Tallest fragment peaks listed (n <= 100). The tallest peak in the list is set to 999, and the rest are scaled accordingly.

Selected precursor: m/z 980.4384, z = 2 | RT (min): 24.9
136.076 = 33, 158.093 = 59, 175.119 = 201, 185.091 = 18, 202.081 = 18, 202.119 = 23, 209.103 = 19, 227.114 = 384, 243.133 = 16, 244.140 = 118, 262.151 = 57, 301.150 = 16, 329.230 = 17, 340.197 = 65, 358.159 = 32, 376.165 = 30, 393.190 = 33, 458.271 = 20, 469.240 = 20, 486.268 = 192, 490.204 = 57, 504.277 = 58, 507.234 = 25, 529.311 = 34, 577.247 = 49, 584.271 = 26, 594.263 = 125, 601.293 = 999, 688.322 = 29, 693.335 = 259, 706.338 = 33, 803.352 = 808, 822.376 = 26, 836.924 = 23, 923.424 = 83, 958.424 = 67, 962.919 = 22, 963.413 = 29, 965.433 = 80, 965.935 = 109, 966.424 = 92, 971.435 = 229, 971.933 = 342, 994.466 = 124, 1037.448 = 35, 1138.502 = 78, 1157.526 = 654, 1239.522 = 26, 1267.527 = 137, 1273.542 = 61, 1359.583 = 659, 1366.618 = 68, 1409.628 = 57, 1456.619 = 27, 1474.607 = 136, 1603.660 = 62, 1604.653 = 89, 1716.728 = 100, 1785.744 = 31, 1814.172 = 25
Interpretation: SRIEDSDYATEVSNMSR, very high, 99%
PTMs: none
Monoisotopic mass: 1958.8640 Da
Precursor mass error: -0.9 ppm
Cleavages seen: 15 of 16
Precursor neutral mass: 1958.862 Da
Order not fixed by the main ion series: S1-R2
Ion assignments: {"y1": 175.119, "y2": 262.151, "y3": 393.190, "y4": 507.234, "y5": 594.263, "y6": 693.335, "y7": 822.376, "y8": 923.424, "y9": 994.466, "y10": 1157.526, "y12": 1359.583, "y13": 1474.607, "y14": 1603.660, "y15": 1716.728, "b2": 244.140, "b4": 486.268, "b5": 601.293, "b6": 688.322, "b7": 803.352, "b8": 966.424, "b9": 1037.448, "b10": 1138.502, "b11": 1267.527, "b12": 1366.618, "b16": 1785.744, "y1-NH3": 158.093, "y3-NH3": 376.165, "y4-NH3": 490.204, "y5-NH3": 577.247, "y13-H2O": 1456.619, "b2-NH3": 227.114, "b3-NH3": 340.197, "b4-NH3": 469.240, "b5-NH3": 584.271, "a3": 329.230, "a4": 458.271, "precursor-H2O 2+": 971.435, "precursor-NH3 2+": 971.933, "int. SN": 202.081, "int. IE": 243.133, "int. VSN": 301.150, "int. IED": 358.159, "imm(Y)": 136.076, "y14 isotope": 1604.653}

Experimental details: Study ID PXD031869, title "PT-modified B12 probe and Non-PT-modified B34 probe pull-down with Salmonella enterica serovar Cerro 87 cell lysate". Taxonomy: Salmonella enterica subsp. enterica serovar Cerro. The sample: strain: Cerro 87; material: cell lysate pull-down; medium: LB; treatment: PT-modified DNA probe B12 pull-down. The enzyme used for digestion was trypsin. The data come from Q Exactive.